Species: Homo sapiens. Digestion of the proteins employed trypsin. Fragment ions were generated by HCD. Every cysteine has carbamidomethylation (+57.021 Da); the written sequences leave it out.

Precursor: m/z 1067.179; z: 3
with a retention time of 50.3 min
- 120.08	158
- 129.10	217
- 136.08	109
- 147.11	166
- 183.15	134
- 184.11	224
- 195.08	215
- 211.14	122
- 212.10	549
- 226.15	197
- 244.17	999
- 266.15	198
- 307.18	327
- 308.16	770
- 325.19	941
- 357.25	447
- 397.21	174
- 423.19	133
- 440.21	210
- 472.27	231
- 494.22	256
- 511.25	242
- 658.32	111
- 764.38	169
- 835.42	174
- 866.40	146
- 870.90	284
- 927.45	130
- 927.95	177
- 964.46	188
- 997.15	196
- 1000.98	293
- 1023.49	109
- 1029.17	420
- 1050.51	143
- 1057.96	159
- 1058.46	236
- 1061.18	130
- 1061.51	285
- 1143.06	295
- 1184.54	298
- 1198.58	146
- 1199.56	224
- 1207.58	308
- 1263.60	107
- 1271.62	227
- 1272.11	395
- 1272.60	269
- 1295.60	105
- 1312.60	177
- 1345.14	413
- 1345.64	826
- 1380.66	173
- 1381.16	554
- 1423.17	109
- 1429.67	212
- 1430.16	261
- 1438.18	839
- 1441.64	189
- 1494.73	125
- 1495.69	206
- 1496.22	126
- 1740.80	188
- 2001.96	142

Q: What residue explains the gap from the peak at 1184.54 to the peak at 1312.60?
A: The two peaks differ by 128.06; this matches glutamine (Q), residue mass 128.06.

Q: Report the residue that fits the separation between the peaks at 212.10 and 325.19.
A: Observed 113.09, residue mass 113.08, matched to leucine or isoleucine (L/I).

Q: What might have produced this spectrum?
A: NPLDAFEQGQVFLGNKEQGYEAYEDLPK
Confidence: confident, 99%
Alternative assignments: none

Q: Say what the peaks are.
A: 120.08 -> immonium F; 129.10 -> y1-H2O; 136.08 -> immonium Y; 147.11 -> y1; 183.15 -> int. PL-CO; 184.11 -> a2; 195.08 -> b2-NH3; 211.14 -> int. PL; 212.10 -> b2; 226.15 -> y2-H2O; 244.17 -> y2; 307.18 -> b3-H2O; 308.16 -> b3-NH3; 325.19 -> b3; 357.25 -> y3; 397.21 -> int. PLDA; 423.19 -> b4-NH3; 440.21 -> b4; 472.27 -> y4; 494.22 -> b5-NH3; 511.25 -> b5; 658.32 -> b6; 764.38 -> y6; 835.42 -> y7; 870.90 -> y15^2; 927.45 -> y16^2; 927.95 -> y16^2 M+1; 964.46 -> y8; 1000.98 -> y17^2; 1050.51 -> y18^2; 1061.18 -> parent-H2O^3; 1061.51 -> parent-NH3^3; 1143.06 -> y20^2; 1184.54 -> y10; 1198.58 -> y21-NH3^2; 1199.56 -> b11; 1271.62 -> y22^2; 1272.11 -> y22^2 M+1; 1295.60 -> y11-NH3; 1312.60 -> y11; 1345.14 -> y23^2; 1345.64 -> y23^2 M+1; 1380.66 -> y24^2; 1381.16 -> y24^2 M+1; 1429.67 -> y25-NH3^2; 1438.18 -> y25^2; 1441.64 -> y12; 1494.73 -> y26^2; 1740.80 -> y15